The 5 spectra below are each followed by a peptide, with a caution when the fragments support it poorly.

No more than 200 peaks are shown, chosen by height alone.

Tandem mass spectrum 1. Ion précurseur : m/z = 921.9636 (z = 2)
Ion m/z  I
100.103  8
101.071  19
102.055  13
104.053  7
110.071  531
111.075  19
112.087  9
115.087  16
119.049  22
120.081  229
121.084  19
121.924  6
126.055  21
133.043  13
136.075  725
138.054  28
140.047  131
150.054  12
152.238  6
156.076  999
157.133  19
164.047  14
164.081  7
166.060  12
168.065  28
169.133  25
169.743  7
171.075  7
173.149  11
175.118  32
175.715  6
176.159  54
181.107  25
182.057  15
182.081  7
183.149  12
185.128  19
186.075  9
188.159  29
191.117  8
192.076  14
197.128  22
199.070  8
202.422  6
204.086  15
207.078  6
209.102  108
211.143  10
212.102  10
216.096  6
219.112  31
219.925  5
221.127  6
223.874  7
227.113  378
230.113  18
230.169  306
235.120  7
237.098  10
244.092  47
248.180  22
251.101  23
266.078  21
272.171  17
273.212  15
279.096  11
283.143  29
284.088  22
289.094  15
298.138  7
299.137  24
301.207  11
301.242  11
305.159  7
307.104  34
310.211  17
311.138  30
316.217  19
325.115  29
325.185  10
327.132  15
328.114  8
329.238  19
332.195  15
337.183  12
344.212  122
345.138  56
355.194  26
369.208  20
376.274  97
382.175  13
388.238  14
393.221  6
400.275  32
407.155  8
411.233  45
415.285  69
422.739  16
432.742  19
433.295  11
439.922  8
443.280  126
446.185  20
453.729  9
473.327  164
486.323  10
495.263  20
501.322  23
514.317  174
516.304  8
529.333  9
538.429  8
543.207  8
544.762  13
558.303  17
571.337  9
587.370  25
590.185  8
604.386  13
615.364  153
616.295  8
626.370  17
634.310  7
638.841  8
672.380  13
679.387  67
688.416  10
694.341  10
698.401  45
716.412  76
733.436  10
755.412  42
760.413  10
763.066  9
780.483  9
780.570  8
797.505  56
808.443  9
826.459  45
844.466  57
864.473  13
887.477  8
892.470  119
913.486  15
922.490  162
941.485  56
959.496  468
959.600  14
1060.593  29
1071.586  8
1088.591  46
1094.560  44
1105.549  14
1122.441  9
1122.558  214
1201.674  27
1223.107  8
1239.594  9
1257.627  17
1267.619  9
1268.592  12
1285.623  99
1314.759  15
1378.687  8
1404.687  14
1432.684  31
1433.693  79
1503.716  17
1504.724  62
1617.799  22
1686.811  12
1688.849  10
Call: (tmt)-NVATTQDYYFALAH [0.99]
PTMs: a TMT 6/10/11-plex tag on the N-terminus
Calculated monoisotopic mass: 1841.9151 Da
Source protein: Alpha-1,4 glucan phosphorylase (NEMVEDRAFT_v1g246875, A7SR65)
Peak annotations:
mz,ion
101.071,Imm-Q
110.071,Imm-H
111.075,Imm-H 13C
120.081,Imm-F
121.084,Imm-F 13C
136.075,Imm-Y
156.076,y1
157.133,int. AL-CO
185.128,int. AL
191.117,int. FA-CO
209.102,y2-H2O
212.102,int. TQ-H2O
216.096,int. QD-CO
219.112,int. FA
227.113,y2
230.113,int. TQ
230.169,whole tag
244.092,int. QD
251.101,int. DY-CO
279.096,int. DY
283.143,int. YF-CO
299.137,int. YY-CO
311.138,int. YF
316.217,a1
327.132,int. YY
332.195,int. FAL
344.212,b1
345.138,int. TQD
382.175,int. YFA
393.221,y4-H2O
407.155,int. QDY
411.233,y4
415.285,a2
443.280,b2
446.185,int. TTQD
486.323,a3
514.317,b3
558.303,y5
587.370,a4
615.364,b4
688.416,a5
698.401,b5-H2O
716.412,b5
826.459,b6-H2O
844.466,b6
941.485,b7-H2O
959.496,b7
1094.560,a8
1122.558,b8
1257.627,a9
1267.619,b9-H2O
1268.592,b9-NH3
1285.623,b9
1404.687,a10
1432.684,b10
1503.716,b11

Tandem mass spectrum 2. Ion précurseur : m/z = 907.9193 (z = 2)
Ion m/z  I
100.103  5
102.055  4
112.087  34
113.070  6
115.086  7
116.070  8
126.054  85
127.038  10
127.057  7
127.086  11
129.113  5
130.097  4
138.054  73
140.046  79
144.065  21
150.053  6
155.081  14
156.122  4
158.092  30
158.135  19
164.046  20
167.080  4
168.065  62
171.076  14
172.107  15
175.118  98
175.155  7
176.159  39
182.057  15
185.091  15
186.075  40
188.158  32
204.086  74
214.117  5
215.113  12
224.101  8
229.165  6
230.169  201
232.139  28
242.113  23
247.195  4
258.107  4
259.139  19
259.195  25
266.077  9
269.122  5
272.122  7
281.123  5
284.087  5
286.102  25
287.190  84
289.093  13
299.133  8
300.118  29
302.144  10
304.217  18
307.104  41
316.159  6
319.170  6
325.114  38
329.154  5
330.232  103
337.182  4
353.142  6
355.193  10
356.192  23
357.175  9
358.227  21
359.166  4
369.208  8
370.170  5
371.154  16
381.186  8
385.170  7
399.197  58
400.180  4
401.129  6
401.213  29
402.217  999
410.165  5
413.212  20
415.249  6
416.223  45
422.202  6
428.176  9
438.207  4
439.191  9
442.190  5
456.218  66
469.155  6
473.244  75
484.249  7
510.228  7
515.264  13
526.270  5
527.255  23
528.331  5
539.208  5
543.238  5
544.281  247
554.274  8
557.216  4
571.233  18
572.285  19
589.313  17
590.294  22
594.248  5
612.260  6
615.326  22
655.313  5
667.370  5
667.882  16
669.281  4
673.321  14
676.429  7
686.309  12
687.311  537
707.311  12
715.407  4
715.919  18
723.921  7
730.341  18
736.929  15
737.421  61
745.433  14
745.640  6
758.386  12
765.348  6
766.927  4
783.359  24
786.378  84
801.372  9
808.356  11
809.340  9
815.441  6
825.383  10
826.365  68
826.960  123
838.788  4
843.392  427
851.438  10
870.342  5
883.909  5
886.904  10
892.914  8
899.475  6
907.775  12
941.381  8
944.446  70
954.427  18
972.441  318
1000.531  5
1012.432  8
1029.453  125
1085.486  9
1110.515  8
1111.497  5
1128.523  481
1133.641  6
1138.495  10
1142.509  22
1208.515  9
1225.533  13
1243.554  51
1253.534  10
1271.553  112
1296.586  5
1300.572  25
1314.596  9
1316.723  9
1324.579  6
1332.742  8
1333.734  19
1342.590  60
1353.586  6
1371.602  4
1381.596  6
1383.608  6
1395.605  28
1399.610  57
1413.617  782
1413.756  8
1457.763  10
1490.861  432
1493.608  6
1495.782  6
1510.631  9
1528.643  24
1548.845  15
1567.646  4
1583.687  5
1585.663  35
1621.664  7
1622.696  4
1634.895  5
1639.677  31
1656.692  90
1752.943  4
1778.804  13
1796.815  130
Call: (tmt)-GDP(ox)GDVGEP(ox)GEAGPSGR [0.75]
Peak annotations:
mz,ion
102.055,Imm-E
112.087,Imm-R-NH3
127.086,int. GP-CO
129.113,Imm-R
155.081,int. GP
158.092,y1-NH3
167.080,int. PS-H2O
171.076,int. P(ox)G
175.118,y1
185.091,int. PS
215.113,y2-NH3
224.101,int. GPS-H2O
230.169,whole tag
232.139,y2
242.113,int. GPS
258.107,int. GEA
259.195,a1
272.122,int. GDV
286.102,int. DP(ox)G
287.190,b1
299.133,int. GPSG
300.118,int. GEP(ox)
302.144,y3-NH3
319.170,y3
371.154,int. P(ox)GEA
385.170,int. P(ox)GDV
399.197,y4-NH3
401.129,int. DP(ox)GD
402.217,b2
416.223,y4
422.202,y9++
428.176,int. P(ox)GEAG
442.190,int. P(ox)GDVG
456.218,y5-NH3
473.244,y5
515.264,b3
526.270,y6-H2O
527.255,y6-NH3
544.281,y6
554.274,b4-H2O
571.233,int. P(ox)GDVGE
572.285,b4
655.313,y7-H2O
673.321,y7
687.311,b5
707.311,y15++
730.341,y8
758.386,a6
786.378,b6
825.383,b7-H2O
826.365,y9-NH3
843.392,b7
944.446,a8
954.427,b8-H2O
972.441,b8
1012.432,y11-NH3
1029.453,y11
1085.486,b9
1110.515,y12-H2O
1111.497,y12-NH3
1128.523,y12
1142.509,b10
1225.533,y13-H2O
1243.554,y13
1253.534,b11-H2O
1271.553,b11
1300.572,y14
1314.596,a12
1324.579,b12-H2O
1342.590,b12
1381.596,b13-H2O
1395.605,y15-H2O
1399.610,b13
1413.617,y15
1510.631,y16-H2O
1528.643,y16
1583.687,b15
1622.696,b16-H2O

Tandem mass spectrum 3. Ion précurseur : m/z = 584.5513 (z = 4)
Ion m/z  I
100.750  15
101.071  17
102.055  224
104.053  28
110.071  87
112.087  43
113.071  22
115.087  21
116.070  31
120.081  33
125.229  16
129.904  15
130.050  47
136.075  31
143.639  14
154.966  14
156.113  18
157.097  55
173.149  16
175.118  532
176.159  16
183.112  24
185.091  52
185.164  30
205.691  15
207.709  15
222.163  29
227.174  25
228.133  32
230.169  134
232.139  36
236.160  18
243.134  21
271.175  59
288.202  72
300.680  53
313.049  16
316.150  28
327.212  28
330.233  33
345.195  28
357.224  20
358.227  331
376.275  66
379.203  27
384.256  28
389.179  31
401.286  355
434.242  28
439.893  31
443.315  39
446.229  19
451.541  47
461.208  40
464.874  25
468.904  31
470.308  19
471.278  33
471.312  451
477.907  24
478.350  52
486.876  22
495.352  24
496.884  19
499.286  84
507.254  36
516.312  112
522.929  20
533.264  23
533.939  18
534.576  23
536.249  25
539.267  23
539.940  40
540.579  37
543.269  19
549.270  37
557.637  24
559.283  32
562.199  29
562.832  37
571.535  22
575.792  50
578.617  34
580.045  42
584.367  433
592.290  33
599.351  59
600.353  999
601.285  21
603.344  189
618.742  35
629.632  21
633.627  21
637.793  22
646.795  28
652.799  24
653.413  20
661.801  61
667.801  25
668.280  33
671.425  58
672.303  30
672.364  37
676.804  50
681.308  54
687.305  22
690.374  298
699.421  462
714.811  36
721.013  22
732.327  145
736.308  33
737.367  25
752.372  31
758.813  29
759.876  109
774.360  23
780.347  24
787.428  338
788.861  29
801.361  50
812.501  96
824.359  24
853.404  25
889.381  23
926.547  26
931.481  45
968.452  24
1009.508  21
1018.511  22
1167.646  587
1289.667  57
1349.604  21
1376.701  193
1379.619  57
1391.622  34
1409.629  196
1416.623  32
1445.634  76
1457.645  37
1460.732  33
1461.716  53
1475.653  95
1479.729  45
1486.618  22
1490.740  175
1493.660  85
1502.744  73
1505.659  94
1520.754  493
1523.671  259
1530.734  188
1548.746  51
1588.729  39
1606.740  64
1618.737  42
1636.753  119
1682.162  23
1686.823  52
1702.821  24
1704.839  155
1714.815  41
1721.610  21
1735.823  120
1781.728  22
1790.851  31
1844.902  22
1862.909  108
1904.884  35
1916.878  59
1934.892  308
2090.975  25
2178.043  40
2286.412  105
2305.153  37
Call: unidentified

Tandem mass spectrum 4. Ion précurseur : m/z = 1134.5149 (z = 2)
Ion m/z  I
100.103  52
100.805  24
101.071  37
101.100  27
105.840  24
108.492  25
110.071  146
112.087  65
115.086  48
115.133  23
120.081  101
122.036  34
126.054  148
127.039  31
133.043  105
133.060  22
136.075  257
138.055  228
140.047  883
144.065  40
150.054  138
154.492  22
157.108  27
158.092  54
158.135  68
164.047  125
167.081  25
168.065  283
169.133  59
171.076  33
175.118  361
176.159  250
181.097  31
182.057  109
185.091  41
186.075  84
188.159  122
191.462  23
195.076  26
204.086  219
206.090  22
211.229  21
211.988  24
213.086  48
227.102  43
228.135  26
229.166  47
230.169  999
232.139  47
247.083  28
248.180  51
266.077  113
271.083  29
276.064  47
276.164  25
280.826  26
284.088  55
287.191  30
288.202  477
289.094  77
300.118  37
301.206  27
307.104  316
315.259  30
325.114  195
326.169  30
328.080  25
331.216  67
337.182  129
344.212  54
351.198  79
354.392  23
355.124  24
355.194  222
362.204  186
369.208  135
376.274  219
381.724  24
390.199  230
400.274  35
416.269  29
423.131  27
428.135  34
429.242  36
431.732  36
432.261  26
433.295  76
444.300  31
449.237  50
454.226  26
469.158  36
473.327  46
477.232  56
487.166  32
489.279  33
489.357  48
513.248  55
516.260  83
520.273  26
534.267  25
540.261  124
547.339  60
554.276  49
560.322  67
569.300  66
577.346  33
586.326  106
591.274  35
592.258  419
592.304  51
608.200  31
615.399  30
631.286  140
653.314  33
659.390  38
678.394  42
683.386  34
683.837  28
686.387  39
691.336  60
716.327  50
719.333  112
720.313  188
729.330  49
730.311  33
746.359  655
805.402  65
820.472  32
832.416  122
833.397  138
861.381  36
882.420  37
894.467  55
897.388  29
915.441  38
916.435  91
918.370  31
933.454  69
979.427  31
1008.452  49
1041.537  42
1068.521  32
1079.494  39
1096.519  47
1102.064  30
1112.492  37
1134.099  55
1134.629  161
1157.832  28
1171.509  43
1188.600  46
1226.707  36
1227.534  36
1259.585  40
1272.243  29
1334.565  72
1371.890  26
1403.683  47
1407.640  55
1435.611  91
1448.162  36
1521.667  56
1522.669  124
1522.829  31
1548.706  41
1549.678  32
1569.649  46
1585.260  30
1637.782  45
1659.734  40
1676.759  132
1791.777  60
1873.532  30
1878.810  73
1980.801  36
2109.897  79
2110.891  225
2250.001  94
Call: (tmt)-C(cam)SN(deam)QLTYYFDC(cam)PSNLR [0.99]
PTMs: a TMT 6/10/11-plex tag on the N-terminus, carbamidomethylation on C1, deamidation on N3 and carbamidomethylation on C11
Calculated monoisotopic mass: 2267.0190 Da
Source protein: Chitin-binding type-2 domain-containing protein (NEMVEDRAFT_v1g180912, A7RQV4)
Peak annotations:
mz,ion
101.071,Imm-Q
112.087,Imm-R-NH3
120.081,Imm-F
133.043,Imm-C(cam)
136.075,Imm-Y
157.108,y1-H2O
158.092,y1-NH3
175.118,y1
230.169,whole tag
288.202,y2
362.204,a1
390.199,b1
423.131,int. FDC(cam)
449.237,a2
477.232,b2
489.279,y4
569.300,y5-NH3
586.326,y5
592.258,b3
720.313,b4
729.330,y6-NH3
746.359,y6
805.402,a5
833.397,b5
861.381,y7
916.435,b6-H2O
1008.452,y8
1079.494,b7-H2O
1171.509,y9
1334.565,y10
1407.640,b9
1435.611,y11
1522.669,b10
1548.706,y12
1659.734,y13-NH3
1676.759,y13
1791.777,y14
1878.810,y15
1980.801,b14

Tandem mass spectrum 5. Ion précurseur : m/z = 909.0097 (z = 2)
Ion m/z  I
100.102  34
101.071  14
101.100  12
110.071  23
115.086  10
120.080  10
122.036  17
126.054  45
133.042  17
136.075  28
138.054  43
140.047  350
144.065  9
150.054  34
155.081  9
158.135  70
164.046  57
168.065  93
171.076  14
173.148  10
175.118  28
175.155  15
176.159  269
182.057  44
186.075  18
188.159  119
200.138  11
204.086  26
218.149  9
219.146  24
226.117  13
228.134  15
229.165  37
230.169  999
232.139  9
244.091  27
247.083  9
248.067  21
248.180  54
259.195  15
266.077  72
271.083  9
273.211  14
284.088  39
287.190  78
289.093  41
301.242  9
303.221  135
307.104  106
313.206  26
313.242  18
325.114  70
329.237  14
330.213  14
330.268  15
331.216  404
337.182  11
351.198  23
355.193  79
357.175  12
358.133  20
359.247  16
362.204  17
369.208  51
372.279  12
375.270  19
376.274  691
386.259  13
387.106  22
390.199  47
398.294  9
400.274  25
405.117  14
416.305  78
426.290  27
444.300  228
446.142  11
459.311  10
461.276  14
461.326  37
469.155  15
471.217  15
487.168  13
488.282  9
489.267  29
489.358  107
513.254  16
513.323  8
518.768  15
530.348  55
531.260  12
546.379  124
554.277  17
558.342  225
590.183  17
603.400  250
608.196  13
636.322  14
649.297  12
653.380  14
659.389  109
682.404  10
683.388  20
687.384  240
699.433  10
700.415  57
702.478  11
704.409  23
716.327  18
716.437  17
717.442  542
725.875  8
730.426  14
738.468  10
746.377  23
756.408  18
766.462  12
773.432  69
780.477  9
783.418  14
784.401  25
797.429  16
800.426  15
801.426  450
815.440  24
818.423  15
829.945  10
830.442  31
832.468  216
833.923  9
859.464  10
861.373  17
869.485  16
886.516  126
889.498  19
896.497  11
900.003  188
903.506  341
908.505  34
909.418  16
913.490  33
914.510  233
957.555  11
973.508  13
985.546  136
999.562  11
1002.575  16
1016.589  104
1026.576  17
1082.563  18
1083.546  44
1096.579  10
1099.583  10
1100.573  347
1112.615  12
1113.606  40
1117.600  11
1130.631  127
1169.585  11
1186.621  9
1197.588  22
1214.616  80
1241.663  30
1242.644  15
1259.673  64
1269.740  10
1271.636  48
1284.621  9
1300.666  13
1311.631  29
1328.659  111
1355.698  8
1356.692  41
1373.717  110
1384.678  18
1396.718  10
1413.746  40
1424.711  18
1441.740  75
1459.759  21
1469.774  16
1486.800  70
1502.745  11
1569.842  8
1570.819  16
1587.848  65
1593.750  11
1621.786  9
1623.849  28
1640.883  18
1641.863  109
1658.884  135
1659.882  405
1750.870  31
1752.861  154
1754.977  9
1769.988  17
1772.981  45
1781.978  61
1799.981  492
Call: (tmt)-TLNENIADNGGIK(tmt) [0.99]
PTMs: a TMT 6/10/11-plex tag on the N-terminus and a TMT 6/10/11-plex tag on K13
Calculated monoisotopic mass: 1816.0096 Da
Source protein: Uncharacterized protein (NEMVEDRAFT_v1g116629, A7SFL4)
Peak annotations:
mz,ion
200.138,int. LN-CO
228.134,int. LN
230.169,whole tag
244.091,int. NE
303.221,a1
331.216,b1
357.175,int. LNE
358.133,int. NEN
359.247,y1-NH3
376.274,y1
416.305,a2
426.290,b2-H2O
444.300,b2
471.217,int. LNEN
489.358,y2
530.348,a3
546.379,y3
558.342,b3
603.400,y4
659.389,a4
687.384,b4
700.415,y5-NH3
717.442,y5
773.432,a5
783.418,b5-H2O
784.401,b5-NH3
801.426,b5
815.440,y6-NH3
832.468,y6
886.516,a6
896.497,b6-H2O
900.003,prec-H2O++
903.506,y7
914.510,b6
957.555,a7
985.546,b7
999.562,y8-NH3
1016.589,y8
1082.563,b8-H2O
1083.546,b8-NH3
1100.573,b8
1112.615,y9-H2O
1113.606,y9-NH3
1130.631,y9
1186.621,a9
1197.588,b9-NH3
1214.616,b9
1241.663,y10-H2O
1242.644,y10-NH3
1259.673,y10
1271.636,b10
1300.666,a11
1311.631,b11-NH3
1328.659,b11
1355.698,y11-H2O
1356.692,y11-NH3
1373.717,y11
1413.746,a12
1424.711,b12-NH3
1441.740,b12
1469.774,y12-NH3
1486.800,y12

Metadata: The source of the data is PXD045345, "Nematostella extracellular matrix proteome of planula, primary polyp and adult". In terms of species, the sample is from Nematostella vectensis. Enzymatic digestion was performed using trypsin. Spectra from Q Exactive.